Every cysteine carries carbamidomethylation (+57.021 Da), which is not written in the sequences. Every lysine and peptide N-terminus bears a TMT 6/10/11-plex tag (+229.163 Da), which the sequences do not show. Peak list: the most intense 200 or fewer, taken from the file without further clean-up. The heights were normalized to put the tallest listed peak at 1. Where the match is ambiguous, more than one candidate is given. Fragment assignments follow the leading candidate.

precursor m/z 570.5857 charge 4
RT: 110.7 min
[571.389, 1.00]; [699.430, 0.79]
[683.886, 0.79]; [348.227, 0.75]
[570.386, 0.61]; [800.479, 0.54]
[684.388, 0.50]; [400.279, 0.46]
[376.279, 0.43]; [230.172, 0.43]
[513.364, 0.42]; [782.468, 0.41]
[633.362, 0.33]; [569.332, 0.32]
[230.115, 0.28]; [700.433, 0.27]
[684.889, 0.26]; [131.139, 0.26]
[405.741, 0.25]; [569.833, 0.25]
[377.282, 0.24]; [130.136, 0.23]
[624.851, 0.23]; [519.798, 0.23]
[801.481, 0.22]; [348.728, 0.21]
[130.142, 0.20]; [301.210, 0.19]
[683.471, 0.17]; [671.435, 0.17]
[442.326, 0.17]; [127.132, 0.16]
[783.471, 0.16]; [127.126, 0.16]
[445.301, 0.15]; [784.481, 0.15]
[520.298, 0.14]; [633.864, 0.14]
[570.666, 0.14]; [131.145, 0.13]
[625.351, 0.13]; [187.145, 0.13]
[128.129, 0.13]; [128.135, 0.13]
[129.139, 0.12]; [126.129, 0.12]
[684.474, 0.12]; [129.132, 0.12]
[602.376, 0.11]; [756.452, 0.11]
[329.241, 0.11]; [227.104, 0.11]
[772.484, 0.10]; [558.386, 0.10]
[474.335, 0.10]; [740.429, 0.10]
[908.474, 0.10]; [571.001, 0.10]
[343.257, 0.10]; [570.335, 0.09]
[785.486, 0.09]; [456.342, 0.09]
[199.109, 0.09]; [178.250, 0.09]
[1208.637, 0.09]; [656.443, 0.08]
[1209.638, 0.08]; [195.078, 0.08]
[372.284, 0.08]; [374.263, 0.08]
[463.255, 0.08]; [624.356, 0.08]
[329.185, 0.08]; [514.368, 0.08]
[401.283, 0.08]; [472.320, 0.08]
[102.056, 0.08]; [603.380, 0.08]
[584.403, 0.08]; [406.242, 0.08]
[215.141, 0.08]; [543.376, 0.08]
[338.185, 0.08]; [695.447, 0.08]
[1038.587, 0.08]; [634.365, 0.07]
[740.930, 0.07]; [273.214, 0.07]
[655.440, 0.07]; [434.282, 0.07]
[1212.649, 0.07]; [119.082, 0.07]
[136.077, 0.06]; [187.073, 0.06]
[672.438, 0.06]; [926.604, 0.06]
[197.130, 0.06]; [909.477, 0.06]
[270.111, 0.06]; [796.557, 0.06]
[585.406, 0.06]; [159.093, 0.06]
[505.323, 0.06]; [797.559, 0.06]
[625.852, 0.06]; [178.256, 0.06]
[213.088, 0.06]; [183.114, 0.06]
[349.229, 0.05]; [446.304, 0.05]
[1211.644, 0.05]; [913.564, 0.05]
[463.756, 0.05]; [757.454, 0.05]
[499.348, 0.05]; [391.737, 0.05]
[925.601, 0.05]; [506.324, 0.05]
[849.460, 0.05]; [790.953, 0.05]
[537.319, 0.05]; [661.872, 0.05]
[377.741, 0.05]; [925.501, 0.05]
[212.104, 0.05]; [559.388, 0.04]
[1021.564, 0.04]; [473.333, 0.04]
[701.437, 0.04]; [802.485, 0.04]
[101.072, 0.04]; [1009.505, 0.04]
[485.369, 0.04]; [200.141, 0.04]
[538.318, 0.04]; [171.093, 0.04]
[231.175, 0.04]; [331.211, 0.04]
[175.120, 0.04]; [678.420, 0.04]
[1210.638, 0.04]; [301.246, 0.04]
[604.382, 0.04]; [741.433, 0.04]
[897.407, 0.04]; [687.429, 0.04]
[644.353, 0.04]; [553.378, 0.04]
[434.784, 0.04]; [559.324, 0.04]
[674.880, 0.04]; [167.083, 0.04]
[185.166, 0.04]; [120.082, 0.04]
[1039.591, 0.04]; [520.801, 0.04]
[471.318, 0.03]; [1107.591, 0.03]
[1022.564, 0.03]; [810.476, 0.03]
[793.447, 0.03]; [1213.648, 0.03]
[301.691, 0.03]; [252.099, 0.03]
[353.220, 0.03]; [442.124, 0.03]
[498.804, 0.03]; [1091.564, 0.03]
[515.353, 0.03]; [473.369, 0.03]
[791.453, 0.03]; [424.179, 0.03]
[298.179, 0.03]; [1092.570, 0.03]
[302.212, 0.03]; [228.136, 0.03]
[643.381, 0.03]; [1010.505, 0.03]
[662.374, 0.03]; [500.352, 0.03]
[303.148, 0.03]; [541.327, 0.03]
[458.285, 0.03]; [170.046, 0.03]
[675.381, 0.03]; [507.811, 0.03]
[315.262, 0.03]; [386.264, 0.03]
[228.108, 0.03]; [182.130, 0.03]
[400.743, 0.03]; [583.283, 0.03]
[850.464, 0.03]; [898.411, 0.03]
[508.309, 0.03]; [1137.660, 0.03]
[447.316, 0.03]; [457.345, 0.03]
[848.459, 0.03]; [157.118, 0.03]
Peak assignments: 376.28 = y1+, 695.45 = y3+, 348.23 = y3++, 810.48 = y4+, 405.74 = y4++, 925.50 = y5+, 463.26 = y5++, 1038.59 = y6+, 519.80 = y6++, 1137.66 = y7+, 633.36 = y8++, 683.89 = y9++, 740.43 = y10++, 790.95 = y11++, 301.21 = b1+, 400.28 = b2+, 513.36 = b3+, 699.43 = b5+, 800.48 = b6+, 913.56 = b7+, 514.37 = y2-H2O+, 515.35 = y2-NH3+, 678.42 = y3-NH3+, 793.45 = y4-NH3+, 908.47 = y5-NH3+, 1021.56 = y6-NH3+, 624.36 = y8-H2O++, 624.85 = y8-NH3++, 674.88 = y9-H2O++, 782.47 = b6-H2O+, 273.21 = a1+, 372.28 = a2+, 485.37 = a3+, 671.44 = a5+, 772.48 = a6+, 187.07 = int. GE, 187.15 = int. TI-CO, 197.13 = int. TI-H2O, 200.14 = int. QV-CO, 212.10 = int. TQ-H2O, 215.14 = int. TI, 228.14 = int. QV, 230.12 = int. TQ, 329.19 = int. TQV, 101.07 = immonium Q, 102.06 = immonium E, 136.08 = immonium Y, 230.17 = whole tag, 126.13 = tag reporter, 127.13 = tag reporter, 127.13 = tag reporter, 128.13 = tag reporter, 128.14 = tag reporter, 129.13 = tag reporter, 129.14 = tag reporter, 130.14 = tag reporter, 130.14 = tag reporter, 131.14 = tag reporter, 131.15 = tag reporter, 231.18 = whole tag isotope, 302.21 = b1+ isotope, 348.73 = y3++ isotope, 349.23 = y3++ 2nd isotope, 377.28 = y1+ isotope, 401.28 = b2+ isotope, 406.24 = y4++ isotope, 463.76 = y5++ isotope, 520.30 = y6++ isotope, 520.80 = y6++ 2nd isotope, 625.35 = y8-NH3++ isotope, 625.85 = y8-NH3++ 2nd isotope, 633.86 = y8++ isotope, 634.37 = y8++ 2nd isotope, 672.44 = a5+ isotope, 675.38 = y9-H2O++ isotope, 684.39 = y9++ isotope, 684.89 = y9++ 2nd isotope, 700.43 = b5+ isotope, 701.44 = b5+ 2nd isotope, 740.93 = y10++ isotope, 741.43 = y10++ 2nd isotope, 783.47 = b6-H2O+ isotope, 784.48 = b6-H2O+ 2nd isotope, 785.49 = b6-H2O+ 3rd isotope, 791.45 = y11++ isotope, 801.48 = b6+ isotope, 802.49 = b6+ 2nd isotope, 909.48 = y5-NH3+ isotope, 1022.56 = y6-NH3+ isotope, 1039.59 = y6+ isotope
Call: AVLGETITQVIDDYRK
Confidence in the match: 99%
Calculated monoisotopic mass: 2278.2938 Da | Precursor error: +8.7 ppm | Cleavages seen: 13 of 15 | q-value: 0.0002 | Taxon: Desulfitobacterium hafniense

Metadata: Taxon: Desulfitobacterium hafniense DCB-2. Sample details: strain: DCB-2; material: cells; extract: OFF-Gel peptide fraction; fraction: 02. For digestion, trypsin was used. Data were collected with HCD fragmentation on Orbitrap Fusion Lumos.